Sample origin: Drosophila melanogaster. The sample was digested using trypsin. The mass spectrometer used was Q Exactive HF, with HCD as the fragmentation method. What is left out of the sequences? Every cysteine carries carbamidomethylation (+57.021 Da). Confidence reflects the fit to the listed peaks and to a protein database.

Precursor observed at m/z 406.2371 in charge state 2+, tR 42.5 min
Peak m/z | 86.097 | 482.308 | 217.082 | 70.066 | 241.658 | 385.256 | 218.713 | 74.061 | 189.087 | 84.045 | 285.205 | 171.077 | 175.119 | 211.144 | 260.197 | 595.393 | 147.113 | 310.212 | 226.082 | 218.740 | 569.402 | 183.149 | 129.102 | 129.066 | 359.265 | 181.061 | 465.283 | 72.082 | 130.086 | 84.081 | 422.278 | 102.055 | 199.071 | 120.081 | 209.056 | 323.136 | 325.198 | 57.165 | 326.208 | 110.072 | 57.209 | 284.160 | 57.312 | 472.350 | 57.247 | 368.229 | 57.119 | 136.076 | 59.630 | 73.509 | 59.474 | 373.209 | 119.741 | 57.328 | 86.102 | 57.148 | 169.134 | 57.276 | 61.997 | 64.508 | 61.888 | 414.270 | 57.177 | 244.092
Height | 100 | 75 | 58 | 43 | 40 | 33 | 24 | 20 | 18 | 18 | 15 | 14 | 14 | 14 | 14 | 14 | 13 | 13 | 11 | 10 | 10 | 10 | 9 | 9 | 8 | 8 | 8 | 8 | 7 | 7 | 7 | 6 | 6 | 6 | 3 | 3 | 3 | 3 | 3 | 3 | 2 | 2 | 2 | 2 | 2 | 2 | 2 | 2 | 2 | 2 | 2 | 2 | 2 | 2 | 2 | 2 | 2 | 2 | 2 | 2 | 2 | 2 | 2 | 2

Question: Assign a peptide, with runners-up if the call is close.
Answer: TDLPPIR (95%)

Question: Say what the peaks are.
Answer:
70.066	imm. P
74.061	a1
86.097	imm. L/I
175.119	y1
183.149	int. LP-CO
189.087	a2
199.071	b2-H2O
211.144	int. LP
217.082	b2
241.658	y4^2
368.229	y3-NH3
385.256	y3
465.283	y4-NH3
482.308	y4
595.393	y5

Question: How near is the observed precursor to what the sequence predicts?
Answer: With a calculated m/z of 406.2373, the error comes to -0.4 ppm.

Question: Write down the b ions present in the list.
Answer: b2.

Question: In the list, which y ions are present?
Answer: y1, y3, y4 and y5.